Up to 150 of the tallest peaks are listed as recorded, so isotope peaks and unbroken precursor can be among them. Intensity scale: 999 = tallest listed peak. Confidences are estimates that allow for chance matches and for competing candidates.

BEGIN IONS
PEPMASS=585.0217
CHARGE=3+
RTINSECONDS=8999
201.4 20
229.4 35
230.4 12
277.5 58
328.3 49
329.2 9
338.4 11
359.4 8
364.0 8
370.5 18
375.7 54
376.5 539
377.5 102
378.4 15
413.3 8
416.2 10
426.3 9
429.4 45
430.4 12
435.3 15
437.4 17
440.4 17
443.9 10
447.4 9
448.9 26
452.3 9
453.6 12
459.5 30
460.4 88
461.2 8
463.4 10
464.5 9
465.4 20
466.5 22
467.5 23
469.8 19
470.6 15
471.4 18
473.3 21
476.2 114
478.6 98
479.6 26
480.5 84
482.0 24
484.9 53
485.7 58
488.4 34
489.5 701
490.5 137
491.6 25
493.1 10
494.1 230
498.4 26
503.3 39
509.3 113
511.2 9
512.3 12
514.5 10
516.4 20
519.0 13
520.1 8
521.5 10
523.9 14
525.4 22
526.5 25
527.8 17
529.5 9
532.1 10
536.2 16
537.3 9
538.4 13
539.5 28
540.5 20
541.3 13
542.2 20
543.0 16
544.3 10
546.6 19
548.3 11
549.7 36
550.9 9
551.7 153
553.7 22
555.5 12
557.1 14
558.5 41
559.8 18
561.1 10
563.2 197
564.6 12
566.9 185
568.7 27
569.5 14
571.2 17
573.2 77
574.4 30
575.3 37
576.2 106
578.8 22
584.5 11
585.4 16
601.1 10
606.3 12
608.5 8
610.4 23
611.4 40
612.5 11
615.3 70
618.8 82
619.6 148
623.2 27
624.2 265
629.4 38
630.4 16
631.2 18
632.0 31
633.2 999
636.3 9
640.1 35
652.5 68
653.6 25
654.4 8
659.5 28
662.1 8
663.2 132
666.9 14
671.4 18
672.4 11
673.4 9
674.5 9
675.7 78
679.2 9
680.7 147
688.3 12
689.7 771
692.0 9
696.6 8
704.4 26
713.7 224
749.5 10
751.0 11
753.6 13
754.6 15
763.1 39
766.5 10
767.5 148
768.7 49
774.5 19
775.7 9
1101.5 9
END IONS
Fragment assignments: 229.4 -> b2 | 328.3 -> b3 | 376.5 -> y1 | 377.5 -> y1 M+1 | 429.4 -> b4 | 430.4 -> b4 M+1 | 476.2 -> y8^3 | 489.5 -> y2 | 490.5 -> y2 M+1 | 494.1 -> b7^2 | 498.4 -> b5-18 | 509.3 -> y9^3 | 516.4 -> b5 | 551.7 -> b8^2 | 563.2 -> y5^2 | 619.6 -> y6^2 | 624.2 -> b9-18^2 | 629.4 -> b6 | 630.4 -> b6 M+1 | 633.2 -> b9^2 | 652.5 -> y3 | 653.6 -> y3 M+1 | 663.2 -> y7^2 | 680.7 -> b10-18^2 | 689.7 -> b10^2 | 713.7 -> y8^2 | 763.1 -> y9^2 | 767.5 -> y4
Candidate: DLVTSLK[TMT6plex]DYIK[TMT6plex], 0.99
Modified residues: a TMT 6/10/11-plex tag on K7 and a TMT 6/10/11-plex tag on K11 | Precursor error: -0.3 ppm | Share of listed intensity explained: 65% | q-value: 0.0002 | From protein: Prolyl 4-hydroxylase subunit alpha-1 (P4ha1, Q60715) | Protein positions: 37-47 | Precursor neutral mass: 1752.043 Da

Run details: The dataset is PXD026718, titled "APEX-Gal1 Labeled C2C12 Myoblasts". The origin of the sample is Mus musculus. Conditions of this sample: strain: C2C12; material: myoblast cells; treatment: APEX-galectin-1 proximity labeling; extract: streptavidin enrichment of biotinylated proteins. Digestion protease: trypsin. The mass spectrometer used was Orbitrap Fusion, with CID as the fragmentation method. Fragment masses are of low resolution, good to about 0.5 m/z.